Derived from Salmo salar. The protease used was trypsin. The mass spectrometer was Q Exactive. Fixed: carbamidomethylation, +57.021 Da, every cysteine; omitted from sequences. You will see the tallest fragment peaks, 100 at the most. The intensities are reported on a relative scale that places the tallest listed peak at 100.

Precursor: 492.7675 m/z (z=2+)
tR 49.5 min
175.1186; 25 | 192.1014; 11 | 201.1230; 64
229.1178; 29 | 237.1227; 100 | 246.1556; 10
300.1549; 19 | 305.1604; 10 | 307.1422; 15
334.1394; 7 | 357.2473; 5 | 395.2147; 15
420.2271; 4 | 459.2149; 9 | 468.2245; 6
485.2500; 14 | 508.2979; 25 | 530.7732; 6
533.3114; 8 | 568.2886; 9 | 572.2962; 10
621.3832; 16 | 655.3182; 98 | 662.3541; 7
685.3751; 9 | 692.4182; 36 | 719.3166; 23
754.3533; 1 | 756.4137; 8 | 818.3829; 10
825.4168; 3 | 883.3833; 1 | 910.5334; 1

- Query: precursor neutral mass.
  First m/z − 1.00728, then × 2: 983.520 Da.

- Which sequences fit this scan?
  DIALLHM[Oxidation]R [0.99]

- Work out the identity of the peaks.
  201.12  a2
692.42  y6-CH4SO
229.12  b2
175.12  y1
508.30  y4-CH4SO
300.15  b3
621.38  y5-CH4SO
395.21  y3-CH4SO
572.30  y4
685.38  y5
459.21  y3
756.41  y6

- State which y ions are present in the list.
  y1, y3, y4, y5 and y6.

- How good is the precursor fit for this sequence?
  theoretical_mz=492.7684; error=-1.8 ppm.

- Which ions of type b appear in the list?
  b2 and b3.

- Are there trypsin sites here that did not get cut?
  None present.